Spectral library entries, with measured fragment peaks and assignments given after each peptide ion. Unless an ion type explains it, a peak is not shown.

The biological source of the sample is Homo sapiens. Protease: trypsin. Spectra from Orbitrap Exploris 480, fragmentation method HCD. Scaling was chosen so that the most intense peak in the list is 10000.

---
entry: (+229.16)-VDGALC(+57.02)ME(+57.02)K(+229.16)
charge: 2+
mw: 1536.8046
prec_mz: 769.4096
mass_to_charge: [230.170, 301.244, 329.238, 376.276, 444.265, 501.286, 544.328, 562.338, 572.324, 657.415, 685.407, 693.384, 760.891, 817.443, 845.439, 853.411, 966.492, 976.479, 1077.526, 1094.552, 1209.579]
h: [10000, 1453, 1354, 502, 3467, 803, 1063, 589, 2296, 454, 1909, 636, 438, 554, 1515, 955, 561, 796, 524, 1284, 922]
label: ["tag ion", "a1", "b1", "y1", "b2", "b3", "y2-H2O", "y2", "b4", "a5", "b5", "y3", "precursor-NH3++", "a6", "b6", "y4", "y5", "b7", "y7-NH3", "y7", "y8"]
Assignment confidence: fairly high, 90%

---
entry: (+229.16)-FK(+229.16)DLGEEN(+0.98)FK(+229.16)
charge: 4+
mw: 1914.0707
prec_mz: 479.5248
mass_to_charge: [120.081, 187.072, 230.170, 262.176, 367.751, 376.275, 425.265, 481.807, 510.318, 523.344, 574.839, 620.362, 638.370, 639.364, 687.869, 696.875, 749.408]
h: [6934, 340, 2837, 400, 329, 10000, 8789, 1781, 4255, 3391, 3928, 353, 2079, 1519, 522, 1119, 319]
label: ["immonium F", "int. GE", "tag ion", "y2++", "b2++", "y1", "b3++", "b4++", "b5++", "y2", "b6++", "y3-H2O", "y3", "b7++", "b8-H2O++", "b8++", "y4-H2O"]
Assignment confidence: high, 99%